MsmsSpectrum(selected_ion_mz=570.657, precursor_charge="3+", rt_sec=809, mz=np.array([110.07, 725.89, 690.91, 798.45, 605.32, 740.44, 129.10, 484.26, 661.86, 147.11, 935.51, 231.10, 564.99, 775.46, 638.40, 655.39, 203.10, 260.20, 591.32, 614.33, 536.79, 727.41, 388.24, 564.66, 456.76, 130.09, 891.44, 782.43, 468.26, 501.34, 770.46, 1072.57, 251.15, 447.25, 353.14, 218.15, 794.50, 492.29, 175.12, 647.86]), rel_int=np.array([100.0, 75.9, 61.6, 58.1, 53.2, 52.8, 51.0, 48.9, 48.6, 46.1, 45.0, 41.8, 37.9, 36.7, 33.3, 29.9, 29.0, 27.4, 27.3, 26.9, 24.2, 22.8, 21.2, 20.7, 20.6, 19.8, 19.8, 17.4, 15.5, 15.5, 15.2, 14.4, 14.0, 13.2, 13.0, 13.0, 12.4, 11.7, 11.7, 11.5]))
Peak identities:
ion	m/z
immonium H	110.07
b13^2+	725.89
b8	798.45
b11^2+	605.32
y1-H2O	129.10
b12^2+	661.86
y1	147.11
b9	935.51
TE internal	231.10
precursor-NH3^3+	564.99
y6	775.46
y5	638.40
TE-CO internal	203.10
y2	260.20
b6	614.33
b10^2+	536.79
b7	727.41
y6^2+	388.24
precursor-H2O^3+	564.66
y7^2+	456.76
y1-NH3	130.09
b14^2+	782.43
b9^2+	468.26
y4	501.34
a8	770.46
b10	1072.57
HL internal	251.15
Candidates, best first:
#1 RTEVAGLAHHHLQLK, probability 99%
Chemical formula: C75H124N26O20
Matched intensity: 74%
Backbone bonds with an ion: 9 of 14
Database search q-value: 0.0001
Order not shown by the fragments: R1-G6

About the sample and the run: The origin of the sample is Desulfofundulus sp. TPOSR. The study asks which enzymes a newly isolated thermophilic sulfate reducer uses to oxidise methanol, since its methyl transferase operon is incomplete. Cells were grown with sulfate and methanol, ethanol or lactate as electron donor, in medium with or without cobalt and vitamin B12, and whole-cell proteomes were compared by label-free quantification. Sample details: strain: TPOSR (DSM 110707); genome: GCF_011393055.1; material: cells; treatment: lactate (20 mM) as electron donor; time: mid-exponential phase. The proteins had been digested by trypsin. The spectra come from Orbitrap Exploris 480, and fragmentation was by HCD.